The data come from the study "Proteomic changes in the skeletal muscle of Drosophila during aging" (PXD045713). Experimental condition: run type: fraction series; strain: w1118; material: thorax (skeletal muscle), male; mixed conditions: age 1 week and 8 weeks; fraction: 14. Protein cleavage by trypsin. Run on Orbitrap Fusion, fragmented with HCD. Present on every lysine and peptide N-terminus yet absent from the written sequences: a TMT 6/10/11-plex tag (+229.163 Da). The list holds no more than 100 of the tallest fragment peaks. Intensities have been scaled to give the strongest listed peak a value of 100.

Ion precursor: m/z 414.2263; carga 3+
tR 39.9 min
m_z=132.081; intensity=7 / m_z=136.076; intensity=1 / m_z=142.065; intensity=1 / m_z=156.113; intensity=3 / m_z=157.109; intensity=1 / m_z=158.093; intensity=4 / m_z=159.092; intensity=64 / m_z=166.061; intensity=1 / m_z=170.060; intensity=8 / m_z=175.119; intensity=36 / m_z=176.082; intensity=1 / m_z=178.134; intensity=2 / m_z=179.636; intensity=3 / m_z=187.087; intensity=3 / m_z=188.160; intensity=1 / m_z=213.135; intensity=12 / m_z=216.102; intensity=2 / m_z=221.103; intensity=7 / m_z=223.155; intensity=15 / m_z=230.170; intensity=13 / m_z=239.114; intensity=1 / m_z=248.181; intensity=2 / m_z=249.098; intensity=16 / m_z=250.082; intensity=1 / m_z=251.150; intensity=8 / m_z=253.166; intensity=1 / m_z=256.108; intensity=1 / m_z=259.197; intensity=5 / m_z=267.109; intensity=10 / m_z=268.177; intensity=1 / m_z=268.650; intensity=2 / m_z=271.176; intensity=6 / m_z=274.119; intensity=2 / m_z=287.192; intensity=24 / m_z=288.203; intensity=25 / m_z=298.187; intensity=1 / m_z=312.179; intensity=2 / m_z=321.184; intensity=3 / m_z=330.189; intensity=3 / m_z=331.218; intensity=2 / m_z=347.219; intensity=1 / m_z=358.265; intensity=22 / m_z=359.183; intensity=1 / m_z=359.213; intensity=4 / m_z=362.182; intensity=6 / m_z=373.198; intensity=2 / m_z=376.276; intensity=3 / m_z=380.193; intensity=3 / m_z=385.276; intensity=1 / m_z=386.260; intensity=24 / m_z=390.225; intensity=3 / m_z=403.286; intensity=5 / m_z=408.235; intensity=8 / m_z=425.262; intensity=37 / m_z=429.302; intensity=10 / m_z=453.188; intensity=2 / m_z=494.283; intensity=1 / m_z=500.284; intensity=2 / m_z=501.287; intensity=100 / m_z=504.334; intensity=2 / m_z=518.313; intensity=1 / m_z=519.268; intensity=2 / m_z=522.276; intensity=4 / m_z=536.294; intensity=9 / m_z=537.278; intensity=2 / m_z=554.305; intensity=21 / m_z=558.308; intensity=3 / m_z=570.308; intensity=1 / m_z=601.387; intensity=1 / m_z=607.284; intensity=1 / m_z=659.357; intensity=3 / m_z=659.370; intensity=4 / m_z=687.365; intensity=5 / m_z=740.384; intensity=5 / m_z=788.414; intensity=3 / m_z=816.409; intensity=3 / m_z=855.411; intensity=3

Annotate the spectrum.
175.12 y1, 288.20 y2, 425.26 y3, 213.14 y3(2+), 554.31 y4, 740.38 y5, 855.41 y6, 287.19 b1, 386.26 b2, 501.29 b3, 687.37 b4, 816.41 b5, 157.11 y1-H2O, 158.09 y1-NH3, 271.18 y2-NH3, 408.24 y3-NH3, 536.29 y4-H2O, 537.28 y4-NH3, 268.65 y4-H2O(2+), 362.18 y5-NH3(2+), 259.20 a1, 358.27 a2, 659.37 a4, 788.41 a5, 223.16 internal-HI-CO, 239.11 internal-EH-CO, 249.10 internal-EH-H2O, 251.15 internal-HI, 267.11 internal-EH, 380.19 internal-EHI, 453.19 internal-WEH, 159.09 immonium W, 230.17 tag ion

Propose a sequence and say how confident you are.
GVDWEHIR (99%)

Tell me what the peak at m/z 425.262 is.
Identity of m/z 425.262: y3 - the last 3 residues (HIR), charge 1+.

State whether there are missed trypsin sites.
Missed cleavages: none.

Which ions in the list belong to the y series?
y1, y2, y3, y4, y5 and y6.

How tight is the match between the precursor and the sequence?
The calculated value is m/z 414.2260, and the resulting error is +0.6 ppm.